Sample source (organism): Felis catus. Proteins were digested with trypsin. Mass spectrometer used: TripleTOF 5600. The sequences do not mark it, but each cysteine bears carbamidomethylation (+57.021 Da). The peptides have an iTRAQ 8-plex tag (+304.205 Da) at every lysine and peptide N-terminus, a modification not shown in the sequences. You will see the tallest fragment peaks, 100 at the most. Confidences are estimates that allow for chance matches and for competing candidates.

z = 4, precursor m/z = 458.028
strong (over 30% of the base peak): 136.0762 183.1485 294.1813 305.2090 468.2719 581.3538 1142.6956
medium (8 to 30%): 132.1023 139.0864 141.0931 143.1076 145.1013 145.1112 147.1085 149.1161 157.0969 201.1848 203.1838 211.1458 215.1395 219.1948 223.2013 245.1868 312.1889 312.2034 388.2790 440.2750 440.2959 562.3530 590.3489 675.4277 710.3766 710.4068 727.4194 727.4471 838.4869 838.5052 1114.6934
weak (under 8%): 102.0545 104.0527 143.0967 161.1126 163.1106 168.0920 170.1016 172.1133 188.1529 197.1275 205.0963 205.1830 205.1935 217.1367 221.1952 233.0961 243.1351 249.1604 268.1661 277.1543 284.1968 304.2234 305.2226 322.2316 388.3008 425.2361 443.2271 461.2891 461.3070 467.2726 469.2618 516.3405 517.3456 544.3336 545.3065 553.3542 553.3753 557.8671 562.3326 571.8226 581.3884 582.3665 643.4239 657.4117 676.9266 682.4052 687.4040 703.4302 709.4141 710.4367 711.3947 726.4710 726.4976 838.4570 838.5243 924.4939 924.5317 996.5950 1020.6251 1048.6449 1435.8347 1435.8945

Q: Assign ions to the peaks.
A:
  132.10 y1
  245.19 y2
  590.35 y5
  687.40 y6
  468.27 b1
  581.35 b2
  710.41 b3
  1142.70 b4
  676.93 b6^2
  727.45 b7^2
  1435.89 b7-18
  440.28 a1
  553.38 a2
  682.41 a3
  294.18 internal PIT-18
  312.19 internal PIT
  443.23 internal PITM
  675.43 internal LEK
  102.05 imm. E
  104.05 imm. M
  136.08 imm. Y
  305.21 intact tag

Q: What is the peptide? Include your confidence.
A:
- YLEKPITMLL	99%

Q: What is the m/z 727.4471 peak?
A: The ion observed at m/z 727.4471 is b7^2. It represents the first 7 residues (YLEKPIT), charge 2+.

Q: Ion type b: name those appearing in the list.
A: b1, b2, b3, b4, b6 and b7.